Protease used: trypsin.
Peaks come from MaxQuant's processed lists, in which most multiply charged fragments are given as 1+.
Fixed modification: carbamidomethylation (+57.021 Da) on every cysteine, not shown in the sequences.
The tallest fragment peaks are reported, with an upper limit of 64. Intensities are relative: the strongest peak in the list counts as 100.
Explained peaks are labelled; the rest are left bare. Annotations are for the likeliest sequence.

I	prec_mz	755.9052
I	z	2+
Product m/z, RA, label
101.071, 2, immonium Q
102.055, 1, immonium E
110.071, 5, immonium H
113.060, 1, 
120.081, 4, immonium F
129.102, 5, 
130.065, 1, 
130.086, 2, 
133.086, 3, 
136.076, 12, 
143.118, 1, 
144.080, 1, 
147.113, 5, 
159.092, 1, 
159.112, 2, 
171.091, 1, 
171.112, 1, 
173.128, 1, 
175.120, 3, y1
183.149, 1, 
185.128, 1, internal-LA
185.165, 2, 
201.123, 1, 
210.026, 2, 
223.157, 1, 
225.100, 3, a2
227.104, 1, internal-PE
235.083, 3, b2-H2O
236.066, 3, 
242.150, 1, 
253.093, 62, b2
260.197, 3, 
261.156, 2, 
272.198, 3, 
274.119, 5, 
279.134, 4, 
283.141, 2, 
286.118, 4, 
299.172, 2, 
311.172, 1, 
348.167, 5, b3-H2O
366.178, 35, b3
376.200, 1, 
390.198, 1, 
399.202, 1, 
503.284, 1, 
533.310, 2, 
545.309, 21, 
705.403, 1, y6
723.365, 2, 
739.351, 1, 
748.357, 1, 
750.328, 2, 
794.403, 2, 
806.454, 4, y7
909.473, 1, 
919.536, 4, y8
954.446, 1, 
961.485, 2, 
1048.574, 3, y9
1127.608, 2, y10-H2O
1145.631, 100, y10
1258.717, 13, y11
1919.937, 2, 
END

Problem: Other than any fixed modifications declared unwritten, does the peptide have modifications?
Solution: None to report.

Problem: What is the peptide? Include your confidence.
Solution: DHLPELTQAFLAR
How sure: 0.99
Alternatives: none